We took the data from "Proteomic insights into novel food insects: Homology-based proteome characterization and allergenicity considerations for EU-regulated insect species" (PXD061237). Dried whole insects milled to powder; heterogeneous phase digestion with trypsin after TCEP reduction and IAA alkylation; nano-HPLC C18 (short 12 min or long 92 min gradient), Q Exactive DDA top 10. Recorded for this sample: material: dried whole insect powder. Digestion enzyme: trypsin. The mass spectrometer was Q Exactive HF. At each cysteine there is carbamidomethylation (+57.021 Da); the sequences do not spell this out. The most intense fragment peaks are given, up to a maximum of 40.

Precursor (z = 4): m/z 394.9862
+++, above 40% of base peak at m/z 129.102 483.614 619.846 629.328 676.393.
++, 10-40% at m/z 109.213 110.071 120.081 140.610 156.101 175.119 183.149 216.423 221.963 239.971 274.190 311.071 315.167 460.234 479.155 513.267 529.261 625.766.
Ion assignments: 175.119 y1+ +R, 274.190 y2+ +V, 629.328 y5+ +PEE, 315.167 y5++, 619.846 y10++, 676.393 y11++ +L, 483.614 y12+++ +P
Candidate sequences:
1. KPLVRPEKPEEVR	high
Formula: C70H121N21O20
Backbone bonds with an ion: 6 of 12